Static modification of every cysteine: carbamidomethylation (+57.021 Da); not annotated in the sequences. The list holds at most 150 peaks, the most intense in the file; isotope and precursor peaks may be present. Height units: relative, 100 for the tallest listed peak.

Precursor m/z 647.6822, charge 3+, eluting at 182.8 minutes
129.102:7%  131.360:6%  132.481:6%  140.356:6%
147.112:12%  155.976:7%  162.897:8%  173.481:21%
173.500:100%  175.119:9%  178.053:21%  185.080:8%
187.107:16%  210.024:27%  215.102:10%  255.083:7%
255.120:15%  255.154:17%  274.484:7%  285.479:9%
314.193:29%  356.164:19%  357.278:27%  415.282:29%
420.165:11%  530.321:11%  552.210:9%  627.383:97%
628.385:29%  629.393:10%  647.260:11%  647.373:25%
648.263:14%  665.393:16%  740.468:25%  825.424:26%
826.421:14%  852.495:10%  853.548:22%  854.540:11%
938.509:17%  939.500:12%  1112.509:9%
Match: DVVNCVGGMGVLLPLLER
Probability correct: 90%
Close rivals: nothing close
PTMs: only the fixed ones
Elemental formula: C84H145N23O25S2
Mass error: +1.3 ppm
Explained intensity: 32%
Taxon: Mus musculus
Precursor neutral mass: 1940.025 Da
Annotated peaks: y1 (175.119) | a2 (187.107) | b2 (215.102) | y5^2 (314.193) | y4 (530.321) | y5 (627.383) | y5 13C (628.385) | y5 13C2 (629.393) | y6 (740.468) | y7 (853.548)

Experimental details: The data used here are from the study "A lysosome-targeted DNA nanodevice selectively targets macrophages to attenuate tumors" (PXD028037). The sample under study is from Mus musculus. Protein cleavage by trypsin. Instrument: Orbitrap Fusion Lumos; fragmentation: HCD.